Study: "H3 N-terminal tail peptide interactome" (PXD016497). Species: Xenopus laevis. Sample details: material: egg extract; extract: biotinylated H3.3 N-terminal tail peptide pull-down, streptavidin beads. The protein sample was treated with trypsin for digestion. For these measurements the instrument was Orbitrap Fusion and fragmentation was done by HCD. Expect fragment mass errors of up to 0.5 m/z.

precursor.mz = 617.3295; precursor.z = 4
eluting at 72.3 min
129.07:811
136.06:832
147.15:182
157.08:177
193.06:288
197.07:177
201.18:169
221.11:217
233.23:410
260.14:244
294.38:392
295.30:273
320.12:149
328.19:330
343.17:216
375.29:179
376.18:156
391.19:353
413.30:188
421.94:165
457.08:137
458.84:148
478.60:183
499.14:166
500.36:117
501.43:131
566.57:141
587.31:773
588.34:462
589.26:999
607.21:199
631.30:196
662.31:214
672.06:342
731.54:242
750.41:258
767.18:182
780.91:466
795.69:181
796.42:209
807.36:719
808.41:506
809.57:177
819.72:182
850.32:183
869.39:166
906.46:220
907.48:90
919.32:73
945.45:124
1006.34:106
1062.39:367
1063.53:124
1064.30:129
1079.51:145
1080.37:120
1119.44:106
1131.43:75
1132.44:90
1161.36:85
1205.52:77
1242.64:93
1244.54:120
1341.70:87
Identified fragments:
147.15: y1
260.14: y2
391.19: y3
587.31: y5
294.38: y5 2+
750.41: y6
807.36: y7
906.46: y8
1205.52: y11
221.11: b2
320.12: b3
662.31: b6
1062.39: b10
631.30: b12 2+
731.54: b14 2+
780.91: b15 2+
129.07: y1-H2O
1244.54: b12-NH3
193.06: a2
136.06: immonium Y
907.48: y8 isotope
1063.53: b10 isotope
Proposed peptide: GYVKDVDDGLKAAEVVGYPVMIK
Assignment confidence: 99%
Modified residues: none
Precursor error: +0.5 ppm
Cleavages seen: 13 of 22
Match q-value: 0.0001
Observed mass: 2465.289 Da